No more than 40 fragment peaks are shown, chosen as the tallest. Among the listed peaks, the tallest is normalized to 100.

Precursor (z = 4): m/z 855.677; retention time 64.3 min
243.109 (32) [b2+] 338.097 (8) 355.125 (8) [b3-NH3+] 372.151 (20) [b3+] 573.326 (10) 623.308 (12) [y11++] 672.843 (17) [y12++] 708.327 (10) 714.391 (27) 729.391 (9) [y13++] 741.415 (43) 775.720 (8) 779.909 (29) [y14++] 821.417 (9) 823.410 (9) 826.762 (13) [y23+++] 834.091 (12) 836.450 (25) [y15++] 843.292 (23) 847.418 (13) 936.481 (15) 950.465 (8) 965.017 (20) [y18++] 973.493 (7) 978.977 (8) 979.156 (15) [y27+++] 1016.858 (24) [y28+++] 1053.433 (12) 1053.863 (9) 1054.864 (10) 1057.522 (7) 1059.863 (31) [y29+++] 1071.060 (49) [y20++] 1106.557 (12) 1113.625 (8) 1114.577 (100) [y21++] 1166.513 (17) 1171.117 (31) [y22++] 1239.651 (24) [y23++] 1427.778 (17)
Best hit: NQELEDNVHISPN(+0.98)GSIITIVGTRPSNHGTYR
Est. probability: 0.90
PTMs: deamidation on N13
Elemental formula: C145H231N45O51
Monoisotopic mass: 3418.6866 Da
Matched intensity: 60%
Cleavages seen: 13 of 30
Source protein: Basement membrane-specific heparan sulfate proteoglycan core protein (HSPG2, P98160)
Location: 3060-3090
Organism: Homo sapiens
Precursor neutral mass: 3418.679 Da

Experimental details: The sample under study is from Homo sapiens. The sample: material: lung tissue; clinical group: adjacent non-malignant lung tissue; method: nanoLC-MS/MS, Q Exactive Plus, data-dependent, label-free. Proteins were digested with trypsin. Dissociation method: HCD.